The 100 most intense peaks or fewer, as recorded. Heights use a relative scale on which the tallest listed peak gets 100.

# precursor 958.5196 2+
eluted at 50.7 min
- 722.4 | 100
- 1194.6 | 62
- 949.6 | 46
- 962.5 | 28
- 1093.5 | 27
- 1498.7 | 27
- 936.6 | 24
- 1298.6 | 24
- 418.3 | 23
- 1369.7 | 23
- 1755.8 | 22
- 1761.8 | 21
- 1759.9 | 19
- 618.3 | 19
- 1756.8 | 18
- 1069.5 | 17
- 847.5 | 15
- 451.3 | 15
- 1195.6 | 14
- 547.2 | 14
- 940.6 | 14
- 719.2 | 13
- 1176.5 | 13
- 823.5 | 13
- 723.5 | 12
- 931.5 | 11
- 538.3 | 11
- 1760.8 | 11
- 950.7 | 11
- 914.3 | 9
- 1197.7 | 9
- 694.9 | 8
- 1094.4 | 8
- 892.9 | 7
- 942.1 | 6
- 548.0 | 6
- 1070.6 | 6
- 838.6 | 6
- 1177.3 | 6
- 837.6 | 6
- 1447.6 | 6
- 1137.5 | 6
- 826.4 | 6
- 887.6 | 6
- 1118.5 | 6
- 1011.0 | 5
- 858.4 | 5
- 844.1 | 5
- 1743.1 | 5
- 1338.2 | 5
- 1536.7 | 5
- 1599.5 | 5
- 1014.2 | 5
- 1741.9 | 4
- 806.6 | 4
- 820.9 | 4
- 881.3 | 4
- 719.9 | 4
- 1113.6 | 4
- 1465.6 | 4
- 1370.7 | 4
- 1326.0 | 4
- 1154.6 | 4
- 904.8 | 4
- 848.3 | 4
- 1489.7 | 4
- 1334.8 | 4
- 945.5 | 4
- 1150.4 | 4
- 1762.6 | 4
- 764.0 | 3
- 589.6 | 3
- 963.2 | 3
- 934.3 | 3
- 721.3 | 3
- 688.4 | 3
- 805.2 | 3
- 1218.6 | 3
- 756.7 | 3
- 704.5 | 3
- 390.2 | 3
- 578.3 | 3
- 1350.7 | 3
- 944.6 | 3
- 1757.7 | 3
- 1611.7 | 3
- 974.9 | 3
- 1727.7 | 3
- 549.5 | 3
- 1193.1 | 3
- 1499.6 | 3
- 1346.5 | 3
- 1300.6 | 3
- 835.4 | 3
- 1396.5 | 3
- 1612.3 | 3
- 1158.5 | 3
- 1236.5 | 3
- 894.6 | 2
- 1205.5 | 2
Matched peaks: 451.3 [y(1) +K(tmtpro)], 538.3 [y(2) +S], 722.4 [y(4) +PS], 823.5 [y(5) +T], 1069.5 [y(7) +DM], 1197.7 [y(8) +Q], 1298.6 [y(9) +T], 1369.7 [y(10) +A], 1498.7 [y(11) +E], 418.3 [b(1) +(tmtpro)-L], 547.2 [b(2) +E], 618.3 [b(3) +A], 847.5 [b(5) +TQ], 962.5 [b(6) +D], 1093.5 [b(7) +M], 1194.6 [b(8) +T], 1465.6 [b(11) +PSS], 704.5 [y(4)-18], 945.5 [b(6)-17], 1176.5 [b(8)-18], 1447.6 [b(11)-18], 390.2 [a(1)], 1350.7 [a(10)], 949.6 [precursor-18^2], 548.0 [b(2)+i], 723.5 [y(4)+i], 1070.6 [y(7)+i], 1094.4 [b(7)+i], 1195.6 [b(8)+i], 1370.7 [y(10)+i], 1499.6 [y(11)+i]
Candidate sequences:
#1 (tmtpro)-LEATQDMTPSSK(tmtpro) [confident]
Mods: a TMTpro tag on the N-terminus and a TMTpro tag on K12
Calculated mass: 1915.0218 Da
Share of listed intensity explained: 58%
Protein match: Microtubule-associated protein 2 (MAP2, P11137)

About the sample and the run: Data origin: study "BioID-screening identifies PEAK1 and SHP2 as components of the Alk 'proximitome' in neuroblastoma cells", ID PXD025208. The sample is from Homo sapiens. Proteolysis was carried out with trypsin. Instrument: Orbitrap Fusion Lumos (fragmentation by CID). MS2 resolution: low (0.5 m/z tolerance).